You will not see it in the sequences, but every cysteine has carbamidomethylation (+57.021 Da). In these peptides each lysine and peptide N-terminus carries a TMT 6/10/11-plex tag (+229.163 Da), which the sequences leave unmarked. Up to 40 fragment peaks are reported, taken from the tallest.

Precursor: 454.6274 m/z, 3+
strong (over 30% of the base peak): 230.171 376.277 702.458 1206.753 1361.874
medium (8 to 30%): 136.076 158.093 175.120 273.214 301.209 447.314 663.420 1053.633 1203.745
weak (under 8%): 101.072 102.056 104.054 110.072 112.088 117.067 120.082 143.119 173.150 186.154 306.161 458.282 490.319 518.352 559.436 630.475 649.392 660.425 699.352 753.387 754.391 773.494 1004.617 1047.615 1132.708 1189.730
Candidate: KDAVGGK [95%]
Calculated monoisotopic mass: 1360.8647 Da
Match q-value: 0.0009
From protein: DUF3800 domain-containing protein (CNECB9_1640020, A0A1K0J550)
Organism: Cupriavidus necator
Peaks accounted for: whole tag 230.171, y1+ 376.277, y3+ 490.319, a1+ 559.436, y5+ 660.425, b2+ 702.458, b3+ 773.494, precursor+ 1361.874

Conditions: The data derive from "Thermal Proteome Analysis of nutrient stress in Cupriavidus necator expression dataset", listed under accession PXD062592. Source species: Cupriavidus necator H16. Recorded for this sample: strain: H16; material: cells. Digestion protease: trypsin. The peptides were measured on Q Exactive. These are deconvoluted peaks, so an ion of higher charge, the precursor included, can appear at its 1+ m/z.